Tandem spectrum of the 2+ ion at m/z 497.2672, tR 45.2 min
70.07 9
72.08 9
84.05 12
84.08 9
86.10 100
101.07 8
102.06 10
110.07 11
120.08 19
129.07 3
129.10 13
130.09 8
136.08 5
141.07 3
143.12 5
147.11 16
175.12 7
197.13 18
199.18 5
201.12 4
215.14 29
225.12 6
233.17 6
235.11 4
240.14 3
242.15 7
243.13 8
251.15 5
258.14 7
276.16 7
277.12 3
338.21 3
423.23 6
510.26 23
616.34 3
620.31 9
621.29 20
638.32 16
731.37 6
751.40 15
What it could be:
1. ELIQSFEK, 99%
Mass error: +2.0 ppm | Bonds covered: 6 of 7 | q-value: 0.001 | Neutral mass: 992.520 Da
Annotation: 84.05 -> Imm-E-H2O, 84.08 -> Imm-K-NH3, 86.10 -> Imm-L/I, 101.07 -> Imm-Q, 102.06 -> a1, 120.08 -> Imm-F, 129.10 -> y1-H2O, 130.09 -> y1-NH3, 147.11 -> y1, 215.14 -> a2, 225.12 -> b2-H2O, 235.11 -> internal SF, 242.15 -> internal IQ, 243.13 -> b2, 258.14 -> y2-H2O, 276.16 -> y2, 277.12 -> internal FE, 338.21 -> b3-H2O, 423.23 -> y3, 510.26 -> y4, 620.31 -> y5-H2O, 621.29 -> y5-NH3, 638.32 -> y5, 751.40 -> y6

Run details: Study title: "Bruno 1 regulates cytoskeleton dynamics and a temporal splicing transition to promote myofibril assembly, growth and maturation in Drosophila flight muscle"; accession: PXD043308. Species sampled: Drosophila melanogaster. Experimental condition: material: flight muscle. Proteolysis was carried out with trypsin. Instrument and fragmentation method: Q Exactive HF, HCD.